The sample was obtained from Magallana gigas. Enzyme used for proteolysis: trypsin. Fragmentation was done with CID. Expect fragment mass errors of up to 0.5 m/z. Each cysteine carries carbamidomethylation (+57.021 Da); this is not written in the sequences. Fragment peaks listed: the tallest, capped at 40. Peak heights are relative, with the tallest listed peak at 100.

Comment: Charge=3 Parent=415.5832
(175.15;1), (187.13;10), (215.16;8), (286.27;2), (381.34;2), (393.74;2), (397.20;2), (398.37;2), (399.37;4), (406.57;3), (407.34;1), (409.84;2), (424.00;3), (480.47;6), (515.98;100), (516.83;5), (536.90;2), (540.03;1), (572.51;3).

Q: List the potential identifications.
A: TLALIRPDAFK
Certainty: very high

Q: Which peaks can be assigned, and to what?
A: 424.00: y7 2+, 515.98: y9 2+, 572.51: y10 2+, 215.16: b2, 399.37: b4, 187.13: a2

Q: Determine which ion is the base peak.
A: Identity of m/z 515.98: y9 2+ - the last 9 residues (ALIRPDAFK), charge 2+.

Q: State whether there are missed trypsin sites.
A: No missed sites.

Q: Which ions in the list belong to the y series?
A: y7, y9 and y10.